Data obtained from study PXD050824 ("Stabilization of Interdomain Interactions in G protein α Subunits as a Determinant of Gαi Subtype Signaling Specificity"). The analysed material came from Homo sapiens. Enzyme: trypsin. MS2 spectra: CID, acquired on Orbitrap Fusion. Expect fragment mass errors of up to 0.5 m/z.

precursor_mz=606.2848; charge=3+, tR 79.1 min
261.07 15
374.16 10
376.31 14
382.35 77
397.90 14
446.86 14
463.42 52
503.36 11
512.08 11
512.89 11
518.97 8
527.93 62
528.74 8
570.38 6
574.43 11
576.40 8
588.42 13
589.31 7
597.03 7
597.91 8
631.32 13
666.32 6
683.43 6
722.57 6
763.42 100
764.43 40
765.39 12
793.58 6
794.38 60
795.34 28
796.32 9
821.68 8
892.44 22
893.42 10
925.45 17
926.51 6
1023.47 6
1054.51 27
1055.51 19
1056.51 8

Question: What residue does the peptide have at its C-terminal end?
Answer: Arginine (R).

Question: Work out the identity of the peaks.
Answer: y3 +AQR 374.16, y5 +YE 666.32, y6 +P 763.42, y6^2 382.35, y7 +E 892.44, y7^2 446.86, y8 +M 1023.47, y8^2 512.08, b4 574.43, b5 +G 631.32, b6 +Y 794.38, b6^2 397.90, b7 +M 925.45, b7^2 463.42, b8 +E 1054.51, b8^2 527.93, b9^2 +P 576.40, b11^2 +YE 722.57, b8-H2O^2 518.97, y4 or b3 503.36, y6 iso1 764.43, b6 iso1 795.34, y7 iso1 893.42, b7 iso1 926.51, b8 iso1 1055.51

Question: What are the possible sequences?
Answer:
1. [+229.1629]-GESAGYMEPYEAQR (0.99)

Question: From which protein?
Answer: SH2 domain-containing adapter protein B (SHB, Q15464), residues 263 to 276.

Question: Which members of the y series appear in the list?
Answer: y3, y5, y6, y7 and y8.

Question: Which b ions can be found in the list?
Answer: b4, b5, b6, b7, b8, b9 and b11.